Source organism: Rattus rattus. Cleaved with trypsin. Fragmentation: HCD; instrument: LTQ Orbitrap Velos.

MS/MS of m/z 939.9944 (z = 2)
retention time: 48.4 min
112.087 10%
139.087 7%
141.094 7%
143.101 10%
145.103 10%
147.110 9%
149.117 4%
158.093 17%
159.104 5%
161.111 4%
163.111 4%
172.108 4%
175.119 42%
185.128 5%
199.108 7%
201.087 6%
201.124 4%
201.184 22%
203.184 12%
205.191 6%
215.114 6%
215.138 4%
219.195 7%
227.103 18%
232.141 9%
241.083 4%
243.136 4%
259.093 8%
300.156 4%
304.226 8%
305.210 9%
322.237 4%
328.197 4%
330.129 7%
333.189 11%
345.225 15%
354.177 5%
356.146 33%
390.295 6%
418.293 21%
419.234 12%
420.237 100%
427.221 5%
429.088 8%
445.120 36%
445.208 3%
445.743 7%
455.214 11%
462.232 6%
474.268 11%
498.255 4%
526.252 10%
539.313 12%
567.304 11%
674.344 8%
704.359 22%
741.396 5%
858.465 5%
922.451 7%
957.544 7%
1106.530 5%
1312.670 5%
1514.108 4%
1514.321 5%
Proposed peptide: (itraq8)-DFPEEVAIAEELGR
How sure: 0.99
Share of listed intensity explained: 50% | Cleavages seen: 9 of 13 | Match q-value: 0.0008 | Measured neutral mass: 1877.974 Da | Residues the ladder does not order: P3-E5, A7-I8, A9-E10
Ion assignments: 112.087 (Imm-R-NH3), 158.093 (y1-NH3), 175.119 (y1), 215.114 (y2-NH3), 232.141 (y2), 300.156 (int. EVA), 305.210 (whole tag), 328.197 (y3-NH3), 330.129 (int. AEE), 345.225 (y3), 356.146 (int. PEE), 420.237 (b1), 455.214 (int. PEEV), 474.268 (y4), 526.252 (int. PEEVA), 539.313 (a2), 567.304 (b2), 674.344 (y6), 858.465 (y8), 922.451 (b5), 957.544 (y9), 1312.670 (y12)
Looks chimeric with: (itraq8)-ILGADTSVDLEETGR, charge 2, m/z 940.50; its peaks: 333.189 (y3), 462.232 (y4), 704.359 (y6), 1106.530 (y10)